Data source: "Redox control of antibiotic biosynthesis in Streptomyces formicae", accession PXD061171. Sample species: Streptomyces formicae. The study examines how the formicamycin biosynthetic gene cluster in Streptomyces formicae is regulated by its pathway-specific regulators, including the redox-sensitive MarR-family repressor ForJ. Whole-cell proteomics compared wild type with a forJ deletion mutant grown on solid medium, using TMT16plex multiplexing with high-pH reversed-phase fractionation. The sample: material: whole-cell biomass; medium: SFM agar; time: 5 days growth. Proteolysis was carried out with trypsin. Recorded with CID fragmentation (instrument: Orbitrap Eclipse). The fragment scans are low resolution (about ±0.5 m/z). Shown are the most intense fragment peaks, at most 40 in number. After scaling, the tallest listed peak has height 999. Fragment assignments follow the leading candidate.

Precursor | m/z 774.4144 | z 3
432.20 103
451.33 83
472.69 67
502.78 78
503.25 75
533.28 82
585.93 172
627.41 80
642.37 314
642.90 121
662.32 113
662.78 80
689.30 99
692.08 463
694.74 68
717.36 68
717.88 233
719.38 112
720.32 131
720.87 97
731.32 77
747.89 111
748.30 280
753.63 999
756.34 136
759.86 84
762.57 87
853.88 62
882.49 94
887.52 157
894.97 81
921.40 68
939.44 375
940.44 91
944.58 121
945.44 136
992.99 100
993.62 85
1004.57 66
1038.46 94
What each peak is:
* 432.20 = y3 +EQR
* 533.28 = y4 +T
* 719.38 = y6 +DA
* 882.49 = y7 +Y
* 939.44 = y8 +G
* 1038.46 = y9 +V
* 689.30 = y12(2+) +PEL
* 717.88 = y13(2+) +G
* 887.52 = b5
* 944.58 = b6 +G
* 642.37 = b9(2+) +PEL
* 692.08 = b10(2+) +V
* 720.32 = b11(2+) +G
* 894.97 = b14(2+) +YDA
* 945.44 = b15(2+) +T
* 921.40 = y8-18
* 940.44 = y8+i
Possible sequences:
1. (tmtpro)-VIEQIGPELVGYDATEQR - high, 90%
Modifications: a TMTpro tag on the N-terminus
Elemental formula: C96[13C]7H166N24[15N]2O34
Theoretical neutral mass: 2320.2235 Da
Precursor mass error: -0.9 ppm
Matched intensity: 46%
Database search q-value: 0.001
Species: Streptomyces formicae
Peptide ends: one end was not made by the enzyme